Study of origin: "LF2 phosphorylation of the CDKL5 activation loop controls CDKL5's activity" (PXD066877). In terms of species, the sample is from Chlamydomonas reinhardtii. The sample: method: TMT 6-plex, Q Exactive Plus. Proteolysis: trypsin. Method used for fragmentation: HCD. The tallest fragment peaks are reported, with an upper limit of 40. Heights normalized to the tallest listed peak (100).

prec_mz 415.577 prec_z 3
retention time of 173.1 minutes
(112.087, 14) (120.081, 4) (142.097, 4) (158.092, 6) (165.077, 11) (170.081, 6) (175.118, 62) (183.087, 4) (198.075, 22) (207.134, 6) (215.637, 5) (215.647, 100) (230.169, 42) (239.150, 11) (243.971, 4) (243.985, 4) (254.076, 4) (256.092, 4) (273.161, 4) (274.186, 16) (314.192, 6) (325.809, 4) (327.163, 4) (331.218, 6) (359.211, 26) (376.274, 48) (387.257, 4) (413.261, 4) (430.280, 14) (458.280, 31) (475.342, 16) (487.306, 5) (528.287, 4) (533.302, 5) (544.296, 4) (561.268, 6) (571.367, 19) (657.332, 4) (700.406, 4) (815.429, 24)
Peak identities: y1 +R (175.12), y2 +R (331.22), y3^2 +V (215.65), y4^2 +D (273.16), b1 +[+229.1629]-E (359.21), b2 +V (458.28), b3 +L (571.37), b4 +E (700.41), b5 +D (815.43), y1-NH3 (158.09), y2-NH3 (314.19), y3-NH3 (413.26), y3-NH3^2 (207.13), y4-NH3 (528.29), y5-NH3 (657.33), R-NH3 immonium (112.09), whole tag (230.17)
Best candidate: [+229.1629]-EVLEDVRR
Confidence: 0.99
Formula: C50[13C]4H94N15[15N]O17
Theoretical neutral mass: 1243.7087 Da
Explained intensity: 63%
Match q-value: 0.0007
Protein: Uncharacterized protein (CHLRE_12g525150v5, A0A2K3D4C3)
Position in protein: 533-540
Organism: Chlamydomonas reinhardtii
Residues whose order the peaks leave open: none